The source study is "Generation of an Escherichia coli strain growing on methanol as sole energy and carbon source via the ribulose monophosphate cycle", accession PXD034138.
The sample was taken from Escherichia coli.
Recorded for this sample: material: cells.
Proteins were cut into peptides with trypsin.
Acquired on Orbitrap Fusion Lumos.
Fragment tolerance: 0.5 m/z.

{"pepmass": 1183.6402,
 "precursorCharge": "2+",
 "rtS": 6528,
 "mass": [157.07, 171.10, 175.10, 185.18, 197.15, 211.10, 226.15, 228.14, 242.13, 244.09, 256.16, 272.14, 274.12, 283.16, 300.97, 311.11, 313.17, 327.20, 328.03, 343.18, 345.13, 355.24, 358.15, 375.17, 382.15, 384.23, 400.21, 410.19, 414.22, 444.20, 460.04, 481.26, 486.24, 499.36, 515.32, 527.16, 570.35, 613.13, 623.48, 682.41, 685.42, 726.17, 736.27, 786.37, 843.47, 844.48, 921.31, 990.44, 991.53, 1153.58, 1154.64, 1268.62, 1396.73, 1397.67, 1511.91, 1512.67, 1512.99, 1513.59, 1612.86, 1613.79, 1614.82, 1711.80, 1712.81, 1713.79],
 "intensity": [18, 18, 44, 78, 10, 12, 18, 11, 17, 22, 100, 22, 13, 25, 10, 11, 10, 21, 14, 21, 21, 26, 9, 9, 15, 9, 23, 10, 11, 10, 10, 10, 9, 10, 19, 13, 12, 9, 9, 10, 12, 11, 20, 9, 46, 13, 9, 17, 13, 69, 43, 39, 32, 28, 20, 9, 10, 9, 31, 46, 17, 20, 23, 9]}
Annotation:
175.10  y1
274.12  y2
345.13  y3
515.32  y5
685.42  y7
786.37  y8
843.47  y9
990.44  y10
1153.58  y11
1268.62  y12
1396.73  y13
1511.91  y14
1612.86  y15
1711.80  y16
185.18  b2
256.16  b3
355.24  b4
527.16  b6
228.14  a3
384.23  a5
499.36  a6
157.07  a2 or y1-H2O
327.20  a4 or y3-H2O
844.48  y9 isotope
991.53  y10 isotope
1154.64  y11 isotope
1397.67  y13 isotope
1712.81  y16 isotope
Sequence: LAAVGDKVTDKDYFGTGLGIAVR (confident, 99%)
PTMs: none
Molecular formula: C106H172N28O33
Theoretical neutral mass: 2365.2642 Da
Backbone bonds with an ion: 18 of 22
Taxon: Escherichia coli
Precursor neutral mass: 2365.266 Da
Residues whose order the peaks leave open: L1-A2, G5-D6, G17-L18, G19-I20